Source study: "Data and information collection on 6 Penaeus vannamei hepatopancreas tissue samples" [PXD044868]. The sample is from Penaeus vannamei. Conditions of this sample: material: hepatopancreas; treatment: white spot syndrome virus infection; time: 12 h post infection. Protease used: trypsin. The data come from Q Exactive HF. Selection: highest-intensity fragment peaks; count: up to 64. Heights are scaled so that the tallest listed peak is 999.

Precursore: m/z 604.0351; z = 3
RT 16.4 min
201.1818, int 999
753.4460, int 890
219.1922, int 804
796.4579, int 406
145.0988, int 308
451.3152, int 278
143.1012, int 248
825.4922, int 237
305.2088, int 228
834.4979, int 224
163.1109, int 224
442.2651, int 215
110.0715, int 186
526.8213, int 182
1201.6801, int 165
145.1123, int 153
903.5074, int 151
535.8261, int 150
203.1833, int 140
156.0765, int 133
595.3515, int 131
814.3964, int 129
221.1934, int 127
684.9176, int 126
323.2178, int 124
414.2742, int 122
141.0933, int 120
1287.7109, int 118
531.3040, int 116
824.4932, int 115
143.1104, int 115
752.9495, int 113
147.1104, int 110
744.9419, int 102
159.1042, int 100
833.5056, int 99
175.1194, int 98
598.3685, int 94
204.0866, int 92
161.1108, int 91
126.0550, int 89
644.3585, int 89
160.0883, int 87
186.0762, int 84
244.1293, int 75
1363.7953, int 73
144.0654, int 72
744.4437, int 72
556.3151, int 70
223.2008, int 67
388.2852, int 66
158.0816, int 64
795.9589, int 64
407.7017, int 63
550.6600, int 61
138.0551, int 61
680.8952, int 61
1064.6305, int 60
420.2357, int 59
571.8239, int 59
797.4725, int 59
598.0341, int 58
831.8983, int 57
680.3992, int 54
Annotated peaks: y1 +K[+304.2054] (451.3152), y6++ (684.9176), b1 +[+304.2054]-H (442.2651), b2 +N (556.3151), b4 +EE (814.3964), b4++ (407.7017), b6++ +IK[+304.2054] (680.3992), a1 (414.2742), precursor-H2O+++ (598.0341), precursor-NH3+++ (598.3685), H immonium (110.0715), tag ion (305.2088), b6++ isotope (680.8952)
Suggested sequence: [+304.2054]-HNEEIK[+304.2054]K[+304.2054]
Conf.: 90%
Calculated mass: 1809.0877 Da | Precursor error: -2.3 ppm | Cleavages seen: 4 of 6 | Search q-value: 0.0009 | Stretches of unproven order: I5-K6